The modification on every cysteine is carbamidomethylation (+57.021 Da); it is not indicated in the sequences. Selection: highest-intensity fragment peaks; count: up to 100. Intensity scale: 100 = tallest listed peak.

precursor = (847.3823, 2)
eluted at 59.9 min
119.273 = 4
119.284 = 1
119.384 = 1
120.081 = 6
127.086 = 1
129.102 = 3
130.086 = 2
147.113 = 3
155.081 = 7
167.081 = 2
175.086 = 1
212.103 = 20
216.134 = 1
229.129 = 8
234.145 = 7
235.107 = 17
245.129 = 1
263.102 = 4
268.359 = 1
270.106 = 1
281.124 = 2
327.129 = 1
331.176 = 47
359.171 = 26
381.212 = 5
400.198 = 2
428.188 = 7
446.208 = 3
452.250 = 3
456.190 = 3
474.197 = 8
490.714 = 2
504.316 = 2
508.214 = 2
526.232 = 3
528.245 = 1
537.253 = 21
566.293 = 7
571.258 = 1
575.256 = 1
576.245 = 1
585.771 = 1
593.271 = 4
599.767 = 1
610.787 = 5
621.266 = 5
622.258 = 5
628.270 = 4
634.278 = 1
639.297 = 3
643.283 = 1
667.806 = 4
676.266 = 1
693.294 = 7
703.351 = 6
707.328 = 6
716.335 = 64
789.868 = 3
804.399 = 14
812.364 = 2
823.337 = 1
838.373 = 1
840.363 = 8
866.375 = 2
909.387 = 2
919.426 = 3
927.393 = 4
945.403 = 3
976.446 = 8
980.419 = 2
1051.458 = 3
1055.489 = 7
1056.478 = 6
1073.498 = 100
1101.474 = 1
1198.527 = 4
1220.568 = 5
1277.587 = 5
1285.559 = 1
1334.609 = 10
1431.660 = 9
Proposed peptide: DFPGGFPGDTHNAFSK
ID confidence: 99%
Modified residues: none; Molecular formula: C77H104N20O24; Monoisotopic mass: 1692.7532 Da; Intensity explained: 75%; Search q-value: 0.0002; Protein: Putative glycosyl hydrolase, family 13 (PBR_0338, D8DXY9); Protein positions: 513-528; Organism: Segatella baroniae; Precursor neutral mass: 1692.750 Da; Stretches of unproven order: none
Fragment matches: immonium F 120.08, internal PG-CO 127.09, y1-H2O 129.10, y1-NH3 130.09, y1 147.11, internal PG 155.08, internal PGG 212.10, y2-H2O 216.13, y2 234.15, a2 235.11, internal FP 245.13, b2 263.10, internal PGD 270.11, internal FPGG 359.17, y3 381.21, y4 452.25, b5-H2O 456.19, b5 474.20, internal PGDTH 508.21, y10-H2O++ 528.25, y10++ 537.25, y5 566.29, a6 593.27, y11++ 610.79, b6 621.27, internal PGDTHN 622.26, y12++ 639.30, y13++ 667.81, y6 703.35, y14-H2O++ 707.33, y14++ 716.34, y15++ 789.87, y7 804.40, precursor-H2O++ 838.37, y8 919.43, y9 976.45, y10-H2O 1055.49, y10-NH3 1056.48, y10 1073.50, y11 1220.57, y12 1277.59, y13 1334.61, y14 1431.66

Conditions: Material from Segatella baroniae B14 was analysed. Sample conditions: strain: B14; material: cells; medium: M2-B. The digesting enzyme was trypsin. Note that the data were acquired on Q Exactive HF with HCD fragmentation.